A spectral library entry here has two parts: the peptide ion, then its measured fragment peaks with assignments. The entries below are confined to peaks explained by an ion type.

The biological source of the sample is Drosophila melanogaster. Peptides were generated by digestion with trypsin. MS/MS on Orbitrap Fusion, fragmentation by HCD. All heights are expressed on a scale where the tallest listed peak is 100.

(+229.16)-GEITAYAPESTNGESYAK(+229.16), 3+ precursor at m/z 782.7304
1411.689 <4.2> (y11)
1394.665 <2.6> (y11-NH3)
1185.593 <6.6> (y9)
1168.566 <3.2> (y9-NH3)
1161.598 <5.8> (b9)
1098.562 <5.0> (y8)
1081.535 <3.5> (y8-NH3)
997.515 <12.5> (y7)
980.487 <4.6> (y7-NH3)
935.503 <77.1> (b7)
907.508 <7.3> (a7)
883.472 <23.6> (y6)
864.466 <80.8> (b6)
836.471 <20.8> (a6)
826.451 <10.7> (y5)
701.403 <100.0> (b5)
697.408 <51.6> (y4)
683.392 <10.0> (b5-H2O)
679.397 <2.8> (y4-H2O)
673.408 <13.0> (a5)
630.365 <38.4> (b4)
612.355 <11.2> (b4-H2O)
610.376 <28.2> (y3)
602.371 <3.7> (a4)
586.246 <4.1> (PESTNG internal)
529.318 <43.8> (b3)
501.323 <5.8> (a3)
447.312 <52.5> (y2)
416.234 <18.6> (b2)
388.239 <3.0> (a2)
376.275 <75.2> (y1)
314.134 <9.0> (PES internal)
298.139 <2.7> (APE internal)
296.124 <9.5> (PES-H2O internal)
230.170 <42.0> (cleaved tag)
227.102 <25.0> (PE internal)
199.108 <14.5> (PE-CO internal)
136.076 <34.4> (imm Y)
Confidence in the match: high

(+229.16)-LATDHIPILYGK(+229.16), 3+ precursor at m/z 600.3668
919.580 <24.2> (y6)
880.509 <5.2> (b6)
852.513 <3.3> (a6)
822.528 <6.6> (y5)
767.424 <37.0> (b5)
749.413 <2.4> (b5-H2O)
739.430 <10.1> (a5)
709.444 <35.6> (y4)
630.365 <100.0> (b4)
612.355 <1.5> (b4-H2O)
596.360 <40.6> (y3)
515.338 <4.4> (b3)
489.284 <1.1> (b7^2+)
460.295 <1.1> (y6^2+)
440.757 <3.1> (b6^2+)
433.296 <28.1> (y2)
414.291 <5.1> (b2)
384.215 <25.8> (b5^2+)
376.275 <11.6> (y1)
375.210 <1.5> (b5-H2O^2+)
343.254 <6.0> (b1)
324.228 <6.5> (IPI internal)
315.259 <2.4> (a1)
230.170 <18.1> (cleaved tag)
211.144 <21.7> (IP internal)
183.149 <28.0> (IP-CO internal)
136.076 <20.2> (imm Y)
Confidence in the match: high